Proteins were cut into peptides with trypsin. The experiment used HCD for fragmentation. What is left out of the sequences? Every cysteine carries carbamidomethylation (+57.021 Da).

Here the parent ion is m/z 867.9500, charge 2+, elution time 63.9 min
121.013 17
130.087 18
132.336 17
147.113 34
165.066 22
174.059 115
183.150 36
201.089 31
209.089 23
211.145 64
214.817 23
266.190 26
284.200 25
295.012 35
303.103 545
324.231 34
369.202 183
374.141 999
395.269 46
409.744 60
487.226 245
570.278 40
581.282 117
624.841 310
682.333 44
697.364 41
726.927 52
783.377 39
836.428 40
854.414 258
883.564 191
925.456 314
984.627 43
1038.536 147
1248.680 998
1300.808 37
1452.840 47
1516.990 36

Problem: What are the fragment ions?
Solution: b3 = 374.141 | y12 = 1248.680 | b2 = 303.103 | y9 = 925.456 | y12(2+) = 624.841 | y8 = 854.414 | b4 = 487.226 | y3 = 369.202 | y10 = 1038.536 | y5 = 581.282 | b1 = 174.059 | internal-LP = 211.145 | internal-ALPL = 395.269 | y6 = 682.333 | b6 = 697.364 | y7 = 783.377 | internal-LP-28 = 183.150 | internal-LPL = 324.231 | internal-EA = 201.089

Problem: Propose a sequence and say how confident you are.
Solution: (ac)-MEALPLLAATTPDHGR
How sure: 0.99

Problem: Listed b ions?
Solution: b1, b2, b3, b4 and b6.